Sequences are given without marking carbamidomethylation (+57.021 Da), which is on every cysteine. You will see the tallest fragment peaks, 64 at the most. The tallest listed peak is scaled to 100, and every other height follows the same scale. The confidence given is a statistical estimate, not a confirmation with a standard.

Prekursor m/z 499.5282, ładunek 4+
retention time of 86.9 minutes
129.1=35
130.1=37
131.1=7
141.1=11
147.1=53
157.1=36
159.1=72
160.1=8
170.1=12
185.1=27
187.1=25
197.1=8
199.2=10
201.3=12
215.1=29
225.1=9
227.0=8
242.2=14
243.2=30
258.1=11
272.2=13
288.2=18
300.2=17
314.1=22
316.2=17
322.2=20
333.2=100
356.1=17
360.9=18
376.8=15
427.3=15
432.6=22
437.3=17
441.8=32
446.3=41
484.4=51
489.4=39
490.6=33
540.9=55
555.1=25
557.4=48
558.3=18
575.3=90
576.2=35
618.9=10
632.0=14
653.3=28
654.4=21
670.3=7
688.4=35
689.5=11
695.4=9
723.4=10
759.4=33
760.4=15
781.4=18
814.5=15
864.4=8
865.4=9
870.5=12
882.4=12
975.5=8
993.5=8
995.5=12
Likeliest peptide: LAHDTDKTILQAIELWK [very strong]
Calculated mass: 1994.0837 Da
Error: +0.0 ppm
Explained intensity: 62%
Cleavages seen: 13 of 16
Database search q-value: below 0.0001
Neutral mass: 1994.084 Da
Matched peaks:
147.1: y1 +K
333.2: y2 +W
446.3: y3 +L
575.3: y4 +E
288.2: y4^2
688.4: y5 +I
759.4: y6 +A
557.4: y9^2 +ILQ
185.1: b2 +LA
322.2: b3 +H
437.3: b4 +D
653.3: b6 +TD
781.4: b7 +K
882.4: b8 +T
441.8: b8^2
995.5: b9 +I
618.9: b11^2 +LQ
129.1: y1-H2O
130.1: y1-NH3
316.2: y2-NH3
670.3: y5-H2O
864.4: b8-H2O
865.4: b8-NH3
489.4: b9-H2O^2
157.1: a2
555.1: b10^2 or b15^3
159.1: imm(W)
576.2: y4 13C
689.5: y5 13C
760.4: y6 13C

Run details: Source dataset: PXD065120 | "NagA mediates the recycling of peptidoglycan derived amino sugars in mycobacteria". In terms of species, the sample is from Mycolicibacterium smegmatis. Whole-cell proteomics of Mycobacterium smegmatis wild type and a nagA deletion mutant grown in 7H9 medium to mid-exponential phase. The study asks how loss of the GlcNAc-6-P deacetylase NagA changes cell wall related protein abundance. Conditions of this sample: material: whole cells; medium: Middlebrook 7H9; time: mid-exponential phase (OD600 0.8); genotype: wild type. Enzyme used for proteolysis: trypsin. The instrument used was Orbitrap Fusion. Low-resolution MS/MS; allow 0.5 m/z on fragment masses.